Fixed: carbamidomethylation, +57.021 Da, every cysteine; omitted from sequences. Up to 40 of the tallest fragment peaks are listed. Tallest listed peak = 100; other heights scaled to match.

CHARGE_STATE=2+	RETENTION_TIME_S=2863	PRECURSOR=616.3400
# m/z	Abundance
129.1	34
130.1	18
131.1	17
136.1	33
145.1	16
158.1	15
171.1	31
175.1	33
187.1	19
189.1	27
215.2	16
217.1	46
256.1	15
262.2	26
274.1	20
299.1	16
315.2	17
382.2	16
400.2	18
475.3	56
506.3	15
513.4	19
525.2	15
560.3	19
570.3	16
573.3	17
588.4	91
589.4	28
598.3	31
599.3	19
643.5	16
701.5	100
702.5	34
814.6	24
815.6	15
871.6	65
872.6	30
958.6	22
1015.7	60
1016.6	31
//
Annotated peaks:
y1 +R	175.1
y2 +S	262.2
y4 +NV	475.3
y5 +I	588.4
y6 +L	701.5
y7 +L	814.6
y8 +G	871.6
y9 +S	958.6
y10 +G	1015.7
b2 +TD	217.1
b3 +G	274.1
y1-NH3	158.1
y5-H2O	570.3
b3-H2O	256.1
b5-H2O	400.2
b6-H2O	513.4
a2	189.1
y5 M+1	589.4
y6 M+1	702.5
y7 M+1	815.6
y8 M+1	872.6
y10 M+1	1016.6
Top hit: TDGSGLLINVSR (0.99)
Formula: C51H90N16O19
Calculated mass: 1230.6568 Da
Precursor error: +7.0 ppm
Backbone bonds with an ion: 9 of 11
Species: Trypanosoma brucei
Precursor neutral mass: 1230.665 Da
Residues the ladder does not order: T1-D2, N9-V10

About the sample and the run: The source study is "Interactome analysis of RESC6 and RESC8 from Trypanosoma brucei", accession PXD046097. The origin of the sample is Trypanosoma brucei. The sample: strain: procyclic form 29-13; material: mitochondrial extract; extract: streptavidin pulldown of biotinylated proteins; genotype: parental (no TurboID). Protein cleavage by trypsin. Mass spectrometer: Orbitrap Fusion Lumos. Fragmentation method: HCD. Fragment m/z values are accurate only to about 0.5.